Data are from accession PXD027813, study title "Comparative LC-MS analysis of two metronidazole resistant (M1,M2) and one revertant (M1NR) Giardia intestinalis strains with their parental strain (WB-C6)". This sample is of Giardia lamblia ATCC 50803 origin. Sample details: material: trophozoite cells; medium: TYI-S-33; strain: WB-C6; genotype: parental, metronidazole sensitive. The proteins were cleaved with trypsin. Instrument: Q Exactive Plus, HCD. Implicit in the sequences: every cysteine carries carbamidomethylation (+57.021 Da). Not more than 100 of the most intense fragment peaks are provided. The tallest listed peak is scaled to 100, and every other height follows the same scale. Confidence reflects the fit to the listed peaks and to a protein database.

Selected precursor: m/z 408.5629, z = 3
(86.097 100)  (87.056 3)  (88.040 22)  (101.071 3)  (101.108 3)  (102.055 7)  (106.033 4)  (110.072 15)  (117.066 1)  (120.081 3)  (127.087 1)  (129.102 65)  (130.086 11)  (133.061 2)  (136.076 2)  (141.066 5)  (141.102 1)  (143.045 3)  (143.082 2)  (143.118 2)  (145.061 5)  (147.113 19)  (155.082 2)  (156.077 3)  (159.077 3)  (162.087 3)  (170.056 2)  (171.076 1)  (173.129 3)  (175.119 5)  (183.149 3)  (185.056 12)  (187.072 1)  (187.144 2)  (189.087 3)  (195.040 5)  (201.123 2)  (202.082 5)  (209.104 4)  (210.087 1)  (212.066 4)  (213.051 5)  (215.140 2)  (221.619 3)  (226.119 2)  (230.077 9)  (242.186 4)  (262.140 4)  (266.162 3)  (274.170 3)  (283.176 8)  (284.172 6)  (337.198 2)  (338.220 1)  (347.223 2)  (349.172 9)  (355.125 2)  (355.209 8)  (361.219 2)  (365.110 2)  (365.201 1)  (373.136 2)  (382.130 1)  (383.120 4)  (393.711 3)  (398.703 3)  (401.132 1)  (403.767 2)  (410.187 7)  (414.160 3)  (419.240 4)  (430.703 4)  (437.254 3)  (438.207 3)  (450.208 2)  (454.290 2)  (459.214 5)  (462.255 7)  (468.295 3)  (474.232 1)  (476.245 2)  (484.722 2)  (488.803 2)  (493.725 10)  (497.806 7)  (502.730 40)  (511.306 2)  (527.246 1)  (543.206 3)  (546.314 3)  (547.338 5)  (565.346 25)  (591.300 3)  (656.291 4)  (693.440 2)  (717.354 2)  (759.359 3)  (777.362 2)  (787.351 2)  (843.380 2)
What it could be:
- DNSTLKPIAHK (secure)
Elemental formula: C53H90N16O17
Monoisotopic mass: 1222.6670 Da
Cleavages seen: 9 of 10
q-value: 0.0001
Source protein: non-specific serine/threonine protein kinase (GL50803_0014742, A8B2S4)
Residues: 136-146
Protein's organism: Giardia intestinalis
Stretches of unproven order: D1-N2
Interpreted peaks: {"imm(L/I)": 86.097, "imm(N)": 87.056, "a1": 88.040, "imm(K)": 101.108, "imm(H)": 110.072, "y1-H2O": 129.102, "y1-NH3": 130.086, "y1": 147.113, "int ST-H2O": 171.076, "int TL-CO": 187.144, "int ST": 189.087, "a2": 202.082, "int AH": 209.104, "b2-H2O": 212.066, "b2-NH3": 213.051, "int TL": 215.140, "b2": 230.077, "int LK": 242.186, "y2-H2O": 266.162, "y5^2": 283.176, "y2": 284.172, "y3-H2O": 337.198, "y6^2": 347.223, "y3": 355.209, "b4-NH3": 401.132, "y7^2": 403.767, "int PIAH": 419.240, "y8^2": 454.290, "y4": 468.295, "y9-H2O^2": 488.803, "y9^2": 497.806, "y10-NH3^2": 546.314, "y5": 565.346, "y6": 693.440}